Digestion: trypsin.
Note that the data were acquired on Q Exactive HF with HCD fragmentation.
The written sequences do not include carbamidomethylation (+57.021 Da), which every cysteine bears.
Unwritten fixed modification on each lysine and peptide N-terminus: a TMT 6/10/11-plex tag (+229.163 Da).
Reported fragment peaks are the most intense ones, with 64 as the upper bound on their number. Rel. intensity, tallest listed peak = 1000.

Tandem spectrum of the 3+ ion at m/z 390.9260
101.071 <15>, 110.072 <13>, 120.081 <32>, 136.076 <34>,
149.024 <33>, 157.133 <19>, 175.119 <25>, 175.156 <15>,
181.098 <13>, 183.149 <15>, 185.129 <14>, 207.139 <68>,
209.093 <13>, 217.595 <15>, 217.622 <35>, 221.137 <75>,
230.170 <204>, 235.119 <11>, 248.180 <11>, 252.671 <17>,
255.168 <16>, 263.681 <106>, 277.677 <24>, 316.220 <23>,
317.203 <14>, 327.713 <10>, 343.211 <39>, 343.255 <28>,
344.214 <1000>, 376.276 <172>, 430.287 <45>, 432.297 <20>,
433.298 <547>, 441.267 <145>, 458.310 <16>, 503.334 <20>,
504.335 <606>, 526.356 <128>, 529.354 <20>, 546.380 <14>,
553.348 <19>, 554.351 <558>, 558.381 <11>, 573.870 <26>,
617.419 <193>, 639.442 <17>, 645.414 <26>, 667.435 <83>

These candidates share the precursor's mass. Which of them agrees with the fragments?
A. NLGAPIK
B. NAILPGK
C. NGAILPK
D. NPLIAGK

It is D, NPLIAGK. Matches (b and y ions) = 2 for A, 3 for B, 2 for C and 9 for D.

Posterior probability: 99%
Ion assignments: 157.133: IA-CO internal; 185.129: IA internal; 230.170: whole tag; 252.671: y3++; 316.220: a1+; 344.214: b1+; 376.276: y1+; 433.298: y2+; 441.267: b2+; 504.335: y3+; 526.356: a3+; 554.351: b3+; 617.419: y4+; 639.442: a4+; 667.435: b4+